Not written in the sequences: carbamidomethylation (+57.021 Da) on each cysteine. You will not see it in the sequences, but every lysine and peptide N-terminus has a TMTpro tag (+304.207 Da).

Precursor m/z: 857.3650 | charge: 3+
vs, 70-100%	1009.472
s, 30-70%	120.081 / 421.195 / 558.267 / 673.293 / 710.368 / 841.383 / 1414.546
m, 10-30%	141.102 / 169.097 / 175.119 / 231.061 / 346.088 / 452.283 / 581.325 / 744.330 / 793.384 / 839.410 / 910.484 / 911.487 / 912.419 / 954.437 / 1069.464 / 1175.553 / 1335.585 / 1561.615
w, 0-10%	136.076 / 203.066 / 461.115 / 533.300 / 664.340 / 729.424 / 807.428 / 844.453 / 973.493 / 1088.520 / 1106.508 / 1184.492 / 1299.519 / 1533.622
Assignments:
  175.119 y1
  558.267 y4
  673.293 y5
  744.330 y6
  841.383 y7
  421.195 y7^2
  912.419 y8
  1009.472 y9
  452.283 b1
  581.325 b2
  710.368 b3
  839.410 b4
  954.437 b5
  1069.464 b6
  1184.492 b7
  1299.519 b8
  1414.546 b9
  1561.615 b10
  1533.622 a10
  141.102 PA-28 internal
  169.097 PA internal
  203.066 DD-28 internal
  231.061 DD internal
  346.088 DDD internal
  461.115 DDDD internal
  120.081 imm F
  136.076 imm Y
Putative peptide: FEEEDDDDDFPAPADGYYR (prob. 99%)
Precursor error: +0.1 ppm | Bonds covered: 16 of 18 | Protein match: Synaptic vesicle glycoprotein 2A (Sv2a, Q9JIS5) | Protein's organism: Mus musculus | Neutral mass: 2569.073 Da | Residues the ladder does not order: G16-Y18

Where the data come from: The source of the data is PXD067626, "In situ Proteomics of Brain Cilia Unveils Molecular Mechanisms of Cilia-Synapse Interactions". Source organism: Mus musculus. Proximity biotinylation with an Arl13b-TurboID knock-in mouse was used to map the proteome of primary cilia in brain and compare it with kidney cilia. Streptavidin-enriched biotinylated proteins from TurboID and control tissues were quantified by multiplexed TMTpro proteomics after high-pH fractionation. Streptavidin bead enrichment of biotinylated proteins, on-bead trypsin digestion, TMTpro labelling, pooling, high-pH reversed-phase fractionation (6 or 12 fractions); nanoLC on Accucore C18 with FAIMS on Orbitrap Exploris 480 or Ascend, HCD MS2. The protease used was trypsin. Tandem mass spectra were obtained by HCD.